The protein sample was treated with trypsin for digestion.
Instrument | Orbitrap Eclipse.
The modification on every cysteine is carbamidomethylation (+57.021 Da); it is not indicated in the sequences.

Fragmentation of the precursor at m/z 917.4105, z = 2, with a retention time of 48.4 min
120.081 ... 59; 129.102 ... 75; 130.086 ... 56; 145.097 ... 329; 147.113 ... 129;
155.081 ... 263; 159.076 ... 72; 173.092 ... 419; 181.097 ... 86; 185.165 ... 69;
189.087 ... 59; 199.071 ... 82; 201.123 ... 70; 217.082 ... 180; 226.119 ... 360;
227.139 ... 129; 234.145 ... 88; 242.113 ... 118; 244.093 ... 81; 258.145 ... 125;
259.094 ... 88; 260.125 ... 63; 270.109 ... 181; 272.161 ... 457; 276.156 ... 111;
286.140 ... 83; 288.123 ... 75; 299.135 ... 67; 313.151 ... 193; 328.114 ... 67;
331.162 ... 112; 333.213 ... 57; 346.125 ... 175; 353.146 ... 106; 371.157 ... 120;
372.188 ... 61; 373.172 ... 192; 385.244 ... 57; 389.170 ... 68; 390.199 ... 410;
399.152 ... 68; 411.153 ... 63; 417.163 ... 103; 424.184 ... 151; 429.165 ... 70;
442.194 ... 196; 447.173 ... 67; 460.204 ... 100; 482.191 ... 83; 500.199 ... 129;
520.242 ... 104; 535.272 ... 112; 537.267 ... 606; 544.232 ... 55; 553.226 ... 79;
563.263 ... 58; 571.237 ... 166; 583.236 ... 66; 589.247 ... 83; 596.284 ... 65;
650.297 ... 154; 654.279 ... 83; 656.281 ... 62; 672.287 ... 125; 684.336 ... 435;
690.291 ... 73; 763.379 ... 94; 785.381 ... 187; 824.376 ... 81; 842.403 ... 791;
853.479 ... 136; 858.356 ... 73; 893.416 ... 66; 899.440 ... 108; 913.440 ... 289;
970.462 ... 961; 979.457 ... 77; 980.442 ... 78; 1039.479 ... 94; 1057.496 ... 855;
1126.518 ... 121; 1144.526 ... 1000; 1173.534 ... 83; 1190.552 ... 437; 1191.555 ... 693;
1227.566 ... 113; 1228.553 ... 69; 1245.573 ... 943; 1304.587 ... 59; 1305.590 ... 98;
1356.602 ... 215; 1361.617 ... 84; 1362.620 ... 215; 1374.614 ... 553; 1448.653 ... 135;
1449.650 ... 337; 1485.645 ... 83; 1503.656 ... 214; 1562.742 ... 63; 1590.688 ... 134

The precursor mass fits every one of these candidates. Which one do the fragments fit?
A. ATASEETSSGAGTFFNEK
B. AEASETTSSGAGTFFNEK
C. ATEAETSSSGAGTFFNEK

ATASEETSSGAGTFFNEK, listed as A.

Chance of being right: 0.99
Assigned peaks: 1144.526 is y11, 970.462 is y9, 1245.573 is y12, 1057.496 is y10, 842.403 is y7, 537.267 is y4, 1374.614 is y13, 684.336 is y5, 173.092 is b2, 390.199 is y3, 226.119 is b3-H2O, 145.097 is a2, 913.440 is y8, 155.081 is b2-H2O, 1356.602 is y13-H2O, 1503.656 is y14, 442.194 is b5-H2O, 313.151 is b4-H2O, 373.172 is y3-NH3, 785.381 is y6, 217.082 is internal SE, 346.125 is internal SEE, 571.237 is b6-H2O, 1590.688 is y15, 147.113 is y1, 672.287 is b7-H2O, 258.145 is y2-H2O, 1126.518 is y11-H2O, 242.113 is internal TAS-H2O, 1227.566 is y12-H2O, 331.162 is b4, 276.156 is y2, 520.242 is y4-NH3, 417.163 is internal ASEE, 460.204 is b5, 1039.479 is y10-H2O, 259.094 is internal EE, 589.247 is b6, 1485.645 is y14-H2O, 199.071 is internal SE-H2O, 244.093 is internal NE, 129.102 is y1-H2O, 690.291 is b7, 159.076 is internal AS, 1228.553 is y12-NH3, 328.114 is internal SEE-H2O, 447.173 is internal SEET, 260.125 is internal TAS, 372.188 is y3-H2O, 120.081 is imm(F), 189.087 is internal TS, 130.086 is y1-NH3
Likely co-fragmented peptide: TAVISGNPNSEIDSDVSK, 2+, precursor 916.95. Ions: 234.145 is y2, 272.161 is b3, 333.213 is y3, 385.244 is b4, 535.272 is y5, 650.297 is y6, 763.379 is y7, 979.457 is y9, 1190.552 is y11, 1304.587 is y12, 1361.617 is y13, 1448.653 is y14